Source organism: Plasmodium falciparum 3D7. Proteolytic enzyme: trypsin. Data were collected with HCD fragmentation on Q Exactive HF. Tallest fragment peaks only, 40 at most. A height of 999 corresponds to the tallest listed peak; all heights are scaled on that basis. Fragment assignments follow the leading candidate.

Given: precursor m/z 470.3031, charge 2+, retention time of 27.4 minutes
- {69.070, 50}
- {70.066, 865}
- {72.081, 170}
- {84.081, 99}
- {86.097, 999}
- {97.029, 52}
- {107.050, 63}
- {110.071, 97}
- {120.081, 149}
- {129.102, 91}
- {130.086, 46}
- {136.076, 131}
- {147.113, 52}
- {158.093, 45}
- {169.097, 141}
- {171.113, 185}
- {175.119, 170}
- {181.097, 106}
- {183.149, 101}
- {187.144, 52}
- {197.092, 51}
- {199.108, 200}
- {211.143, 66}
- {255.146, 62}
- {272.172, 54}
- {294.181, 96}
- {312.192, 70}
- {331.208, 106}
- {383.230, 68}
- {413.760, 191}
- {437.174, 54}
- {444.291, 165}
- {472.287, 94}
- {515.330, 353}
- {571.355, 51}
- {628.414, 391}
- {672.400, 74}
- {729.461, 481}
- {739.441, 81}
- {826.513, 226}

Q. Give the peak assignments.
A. 70.07 immonium P, 72.08 immonium V, 86.10 immonium L/I, 158.09 y1-NH3, 171.11 int IG, 175.12 y1, 181.10 int PT-H2O, 183.15 a2, 199.11 int PT, 211.14 b2, 294.18 b3-H2O, 312.19 b3, 331.21 y3, 383.23 int PTLA, 413.76 y8 2+, 444.29 y4, 515.33 y5, 628.41 y6, 729.46 y7, 826.51 y8

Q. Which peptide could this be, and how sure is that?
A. IPTLAIGVR
How sure: near certain, 99%

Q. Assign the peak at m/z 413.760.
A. At m/z 413.760 the ion is y8 2+, which denotes the last 8 residues (PTLAIGVR), charge 2+.

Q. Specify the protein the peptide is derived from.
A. Importin subunit alpha (PF3D7_0812400, Q8IAW0), residues 93 to 101.

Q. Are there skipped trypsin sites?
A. Missed cleavages: none.